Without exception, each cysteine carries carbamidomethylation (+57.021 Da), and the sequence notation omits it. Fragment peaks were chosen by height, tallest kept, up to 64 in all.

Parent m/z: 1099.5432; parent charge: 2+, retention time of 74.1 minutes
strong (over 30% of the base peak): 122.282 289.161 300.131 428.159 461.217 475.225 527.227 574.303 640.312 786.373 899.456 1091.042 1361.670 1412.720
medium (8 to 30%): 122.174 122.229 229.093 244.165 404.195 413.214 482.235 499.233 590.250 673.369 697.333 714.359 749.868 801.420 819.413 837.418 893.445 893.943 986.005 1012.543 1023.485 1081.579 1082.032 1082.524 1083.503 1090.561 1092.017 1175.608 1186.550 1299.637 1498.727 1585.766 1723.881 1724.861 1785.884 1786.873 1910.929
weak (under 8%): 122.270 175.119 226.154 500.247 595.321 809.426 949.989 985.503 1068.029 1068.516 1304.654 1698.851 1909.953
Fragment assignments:
175.12 y1
229.09 b2
289.16 y2
300.13 b3
404.20 y3
413.21 b4
475.23 y4
482.24 b5-H2O
500.25 b5
590.25 y5
595.32 b6-H2O
749.87 y13 2+
786.37 y7
809.43 a8
819.41 b8-H2O
837.42 b8
893.45 y16 2+
893.94 y16 2+ iso1
899.46 y8
949.99 y17 2+
985.50 y18 2+
986.01 y18 2+ iso1
1012.54 y9
1023.49 b10
1091.04 p-NH3 2+
1175.61 y10
1186.55 b11
1299.64 b12
1304.65 y11
1361.67 y12
1412.72 b13
1498.73 y13
1585.77 y14
1698.85 y15
1723.88 b16
1785.88 y16
1786.87 y16 iso1
1909.95 b18
Best hit: NNAISLSHGEYILPVDADNR (near certain, 99%)
Chemical formula: C94H148N28O33
Calculated mass: 2197.0764 Da
Explained intensity: 55%
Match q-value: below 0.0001

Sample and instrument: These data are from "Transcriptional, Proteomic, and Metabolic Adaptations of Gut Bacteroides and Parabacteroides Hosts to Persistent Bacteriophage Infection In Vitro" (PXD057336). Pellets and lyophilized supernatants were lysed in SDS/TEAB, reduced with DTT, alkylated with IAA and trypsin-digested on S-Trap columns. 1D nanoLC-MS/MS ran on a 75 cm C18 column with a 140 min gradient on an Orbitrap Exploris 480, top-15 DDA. Proteolysis was carried out with trypsin. Precursors were fragmented using HCD; instrument: Orbitrap Exploris 480.